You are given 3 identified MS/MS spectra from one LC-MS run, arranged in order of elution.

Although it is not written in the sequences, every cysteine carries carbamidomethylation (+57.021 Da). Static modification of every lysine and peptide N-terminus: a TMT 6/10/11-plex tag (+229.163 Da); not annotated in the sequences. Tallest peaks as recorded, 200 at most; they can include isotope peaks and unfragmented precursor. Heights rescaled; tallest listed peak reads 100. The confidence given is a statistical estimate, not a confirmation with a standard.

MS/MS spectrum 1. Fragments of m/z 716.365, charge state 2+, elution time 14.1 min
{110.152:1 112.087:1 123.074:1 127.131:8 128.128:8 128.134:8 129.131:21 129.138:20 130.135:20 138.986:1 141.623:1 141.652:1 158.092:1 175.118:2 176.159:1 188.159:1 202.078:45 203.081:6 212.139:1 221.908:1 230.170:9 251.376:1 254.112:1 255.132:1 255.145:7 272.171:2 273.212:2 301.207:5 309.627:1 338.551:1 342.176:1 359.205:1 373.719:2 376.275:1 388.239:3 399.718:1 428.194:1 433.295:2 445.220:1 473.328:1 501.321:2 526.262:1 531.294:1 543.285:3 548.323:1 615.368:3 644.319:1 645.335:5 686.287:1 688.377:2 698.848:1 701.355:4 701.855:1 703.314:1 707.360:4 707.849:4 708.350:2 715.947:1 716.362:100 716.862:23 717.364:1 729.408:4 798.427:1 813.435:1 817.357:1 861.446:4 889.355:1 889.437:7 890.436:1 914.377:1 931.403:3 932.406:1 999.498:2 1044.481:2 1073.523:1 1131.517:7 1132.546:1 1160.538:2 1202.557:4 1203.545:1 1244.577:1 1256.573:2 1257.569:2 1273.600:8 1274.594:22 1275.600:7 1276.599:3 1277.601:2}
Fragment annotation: y1 (175.118); y2 (272.171); y3 (359.205); y5 (543.285); y6 (703.314); y7 (817.357); y8 (931.403); y9 (1044.481); y10 (1131.517); b1 (301.207); b2 (388.239); b3 (501.321); b4 (615.368); b5 (729.408); b6 (889.437); b8 (1073.523); b9 (1160.538); y1-NH3 (158.092); y2-NH3 (255.145); y3-NH3 (342.176); y5-NH3 (526.262); y6-NH3 (686.287); y8-NH3 (914.377); a1 (273.212); a3 (473.328); a6 (861.446); precursor-H2O²⁺ (707.360); precursor-NH3²⁺ (707.849); precursor²⁺ (716.362); imm. R-NH3 (112.087); tag ion (230.170); reporter (127.131); reporter (128.128); reporter (128.134); reporter (129.131); reporter (129.138); reporter (130.135); precursor-NH3²⁺ M+1 (708.350); precursor²⁺ M+1 (716.862); precursor²⁺ M+2 (717.364); b6 M+1 (890.436); y8 M+1 (932.406)
Top candidate: ASLNNCPSSPR, probability 0.99
Modified residues: only the fixed ones
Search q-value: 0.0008
Order not fixed by the main ion series: P7-S8

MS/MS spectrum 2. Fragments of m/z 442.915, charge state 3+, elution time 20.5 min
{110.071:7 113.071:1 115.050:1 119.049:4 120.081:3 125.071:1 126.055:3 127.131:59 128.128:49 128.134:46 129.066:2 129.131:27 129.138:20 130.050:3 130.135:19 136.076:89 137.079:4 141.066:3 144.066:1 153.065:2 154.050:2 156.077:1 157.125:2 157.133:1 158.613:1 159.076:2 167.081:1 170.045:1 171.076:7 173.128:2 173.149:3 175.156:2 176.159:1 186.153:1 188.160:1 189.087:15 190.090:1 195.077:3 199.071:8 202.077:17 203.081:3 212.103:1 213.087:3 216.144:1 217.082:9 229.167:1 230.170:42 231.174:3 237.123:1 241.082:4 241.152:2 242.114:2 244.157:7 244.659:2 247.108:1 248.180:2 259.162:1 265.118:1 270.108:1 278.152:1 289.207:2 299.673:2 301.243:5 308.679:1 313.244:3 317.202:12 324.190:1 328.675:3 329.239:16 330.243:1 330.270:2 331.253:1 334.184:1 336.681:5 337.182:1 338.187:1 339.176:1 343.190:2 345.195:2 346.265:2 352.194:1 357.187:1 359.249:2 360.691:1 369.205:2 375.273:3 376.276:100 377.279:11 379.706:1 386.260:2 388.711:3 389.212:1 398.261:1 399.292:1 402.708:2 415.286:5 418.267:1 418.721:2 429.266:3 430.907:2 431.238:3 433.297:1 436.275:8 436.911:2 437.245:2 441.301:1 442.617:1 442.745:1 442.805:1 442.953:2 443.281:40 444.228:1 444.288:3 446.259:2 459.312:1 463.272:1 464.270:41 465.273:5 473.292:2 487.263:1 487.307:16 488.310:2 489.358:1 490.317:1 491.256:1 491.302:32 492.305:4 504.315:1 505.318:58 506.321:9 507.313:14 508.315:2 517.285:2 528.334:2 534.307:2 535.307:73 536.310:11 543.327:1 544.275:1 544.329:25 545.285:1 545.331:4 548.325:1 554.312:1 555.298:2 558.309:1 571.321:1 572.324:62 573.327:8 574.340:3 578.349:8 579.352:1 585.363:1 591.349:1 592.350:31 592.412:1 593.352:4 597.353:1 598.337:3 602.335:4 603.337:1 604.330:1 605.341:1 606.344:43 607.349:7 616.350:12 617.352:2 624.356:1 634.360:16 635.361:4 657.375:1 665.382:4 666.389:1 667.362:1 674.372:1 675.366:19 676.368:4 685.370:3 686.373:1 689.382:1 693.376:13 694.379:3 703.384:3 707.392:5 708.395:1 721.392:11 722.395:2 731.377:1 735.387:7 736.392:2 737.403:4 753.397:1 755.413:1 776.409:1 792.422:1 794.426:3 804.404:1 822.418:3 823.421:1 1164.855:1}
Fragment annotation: y1 (376.276); y2 (505.318); y3 (634.360); y4 (721.392); y5 (792.422); b1 (317.202); b2 (464.270); b3 (535.307); b4 (606.344); b5 (693.376); b6 (822.418); y1-NH3 (359.249); y2-H2O (487.307); y2-H2O²⁺ (244.157); y3-H2O (616.350); y3-H2O²⁺ (308.679); y4-H2O (703.384); y4-H2O²⁺ (352.194); b2-H2O (446.259); b5-H2O (675.366); b6-H2O (804.404); a1 (289.207); a2 (436.275); a3 (507.313); a4 (578.349); a5 (665.382); a6 (794.426); precursor-H2O³⁺ (436.911); int. AS-H2O (141.066); int. AS (159.076); int. SE-CO (189.087); int. SE-H2O (199.071); int. SE (217.082); imm. F (120.081); tag ion (230.170); reporter (127.131); reporter (128.128); reporter (128.134); reporter (129.131); reporter (129.138); reporter (130.135); int. SE-CO M+1 (190.090); tag ion M+1 (231.174); y2-H2O²⁺ M+1 (244.659); y1 M+1 (377.279); precursor-H2O³⁺ M+1 (437.245); b2 M+1 (465.273); y2-H2O M+1 (488.310); y2 M+1 (506.321); a3 M+1 (508.315); b3 M+1 (536.310); a4 M+1 (579.352); b4 M+1 (607.349); y3-H2O M+1 (617.352); y3 M+1 (635.361); a5 M+1 (666.389); b5-H2O M+1 (676.368); b5 M+1 (694.379); y4 M+1 (722.395); b6 M+1 (823.421)
Top candidate: SFAASEEK, probability 0.99
Modified residues: only the fixed ones
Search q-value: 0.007
Order not fixed by the main ion series: none

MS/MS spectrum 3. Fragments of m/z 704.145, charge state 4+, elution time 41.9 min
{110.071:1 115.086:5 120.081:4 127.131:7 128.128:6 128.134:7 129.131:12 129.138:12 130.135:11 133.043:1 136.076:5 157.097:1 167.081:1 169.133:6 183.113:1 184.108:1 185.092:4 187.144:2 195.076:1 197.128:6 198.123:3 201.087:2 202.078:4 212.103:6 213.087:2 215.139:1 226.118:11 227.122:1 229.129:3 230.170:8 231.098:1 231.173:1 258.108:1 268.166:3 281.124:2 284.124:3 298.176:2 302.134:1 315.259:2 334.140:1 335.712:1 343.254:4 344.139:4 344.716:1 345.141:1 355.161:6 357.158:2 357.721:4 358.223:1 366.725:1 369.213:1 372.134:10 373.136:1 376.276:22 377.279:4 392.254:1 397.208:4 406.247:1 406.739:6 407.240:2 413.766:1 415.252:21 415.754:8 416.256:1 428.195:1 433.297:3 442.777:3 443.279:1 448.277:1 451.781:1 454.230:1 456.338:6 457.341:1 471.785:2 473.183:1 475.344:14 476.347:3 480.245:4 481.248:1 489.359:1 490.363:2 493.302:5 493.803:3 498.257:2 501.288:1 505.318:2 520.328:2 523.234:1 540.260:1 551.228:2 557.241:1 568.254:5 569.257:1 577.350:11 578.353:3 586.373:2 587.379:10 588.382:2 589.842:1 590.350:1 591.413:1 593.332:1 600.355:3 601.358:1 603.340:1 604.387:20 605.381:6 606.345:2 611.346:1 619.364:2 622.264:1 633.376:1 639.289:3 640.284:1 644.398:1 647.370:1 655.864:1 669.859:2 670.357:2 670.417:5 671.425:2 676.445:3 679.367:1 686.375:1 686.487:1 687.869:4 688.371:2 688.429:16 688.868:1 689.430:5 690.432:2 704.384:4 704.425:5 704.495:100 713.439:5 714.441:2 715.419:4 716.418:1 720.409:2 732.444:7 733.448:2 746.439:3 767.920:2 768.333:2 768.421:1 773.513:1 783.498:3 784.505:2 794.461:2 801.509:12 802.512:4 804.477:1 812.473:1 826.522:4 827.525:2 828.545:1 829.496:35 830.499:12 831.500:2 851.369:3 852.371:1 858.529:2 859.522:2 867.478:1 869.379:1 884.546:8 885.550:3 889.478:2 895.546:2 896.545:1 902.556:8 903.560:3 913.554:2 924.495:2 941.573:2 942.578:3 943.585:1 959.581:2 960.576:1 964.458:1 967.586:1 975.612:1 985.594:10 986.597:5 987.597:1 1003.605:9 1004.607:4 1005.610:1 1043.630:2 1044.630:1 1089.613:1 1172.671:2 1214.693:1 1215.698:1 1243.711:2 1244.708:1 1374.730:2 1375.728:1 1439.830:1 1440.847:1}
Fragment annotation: y1 (376.276); y2 (475.344); y3 (604.387); y4 (732.444); y4²⁺ (366.725); y5 (829.496); y5²⁺ (415.252); y6 (942.578); y7 (1043.630); y8 (1172.671); y9 (1243.711); y11 (1439.830); b1 (343.254); b2 (456.338); b3 (587.379); b4 (688.429); b5 (801.509); b6 (902.556); b7 (1003.605); b9 (1214.693); b10 (1374.730); y3-H2O (586.373); y4-NH3 (715.419); y4-H2O²⁺ (357.721); y5-NH3 (812.473); y5-H2O²⁺ (406.247); y5-NH3²⁺ (406.739); b4-H2O (670.417); b5-H2O (783.498); b6-H2O (884.546); b7-H2O (985.594); a1 (315.259); a5 (773.513); a7 (975.612); int. PV-CO (169.133); int. PN-CO (184.108); int. TL-CO (187.144); int. PV (197.128); int. PQ-CO (198.123); int. AE (201.087); int. PN (212.103); int. ET-H2O (213.087); int. TL (215.139); int. PQ (226.118); int. ET (231.098); int. QE (258.108); int. PVA (268.166); int. AET-H2O (284.124); int. AET (302.134); int. PQE (355.161); int. CPV (357.158); int. PNC (372.134); int. PVAE (397.208); int. CPVA (428.195); int. PQEV (454.230); int. TPNC (473.183); int. PVAET (498.257); int. PNCPV (568.254); int. PNCPVA (639.289); imm. C(cam) (133.043); tag ion (230.170); reporter (127.131); reporter (128.128); reporter (128.134); reporter (129.131); reporter (129.138); reporter (130.135); int. PQ M+1 (227.122); tag ion M+1 (231.173); y4-H2O²⁺ M+1 (358.223); int. PNC M+1 (373.136); y1 M+1 (377.279); y5-NH3²⁺ M+1 (407.240); y5²⁺ M+1 (415.754); y5²⁺ M+2 (416.256); b2 M+1 (457.341); y2 M+1 (476.347); int. PNCPV M+1 (569.257); b3 M+1 (588.382); b4-H2O M+1 (671.425); b4 M+1 (689.430); b4 M+2 (690.432); y4-NH3 M+1 (716.418); y4 M+1 (733.448); b5-H2O M+1 (784.505); b5 M+1 (802.512); y5 M+1 (830.499); y5 M+2 (831.500); b6-H2O M+1 (885.550); b6 M+1 (903.560); y6 M+1 (943.585); b7-H2O M+1 (986.597); b7-H2O M+2 (987.597); b7 M+1 (1004.607); b7 M+2 (1005.610); y7 M+1 (1044.630); b9 M+1 (1215.698); y9 M+1 (1244.708); b10 M+1 (1375.728)
Top candidate: IIMTLTTPNCPVAETLPQEVK, probability 0.99
Modified residues: only the fixed ones
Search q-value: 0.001
Order not fixed by the main ion series: P8-N9, P11-V12

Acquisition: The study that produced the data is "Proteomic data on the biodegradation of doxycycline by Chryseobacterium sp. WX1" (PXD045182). The analysed material came from Chryseobacterium sp. P567. Sample details: strain: WX1; material: cells; time: 24 h; medium: doxycycline degradation medium. Protease used: trypsin. Acquisition details: instrument Orbitrap Exploris 480, fragmentation HCD.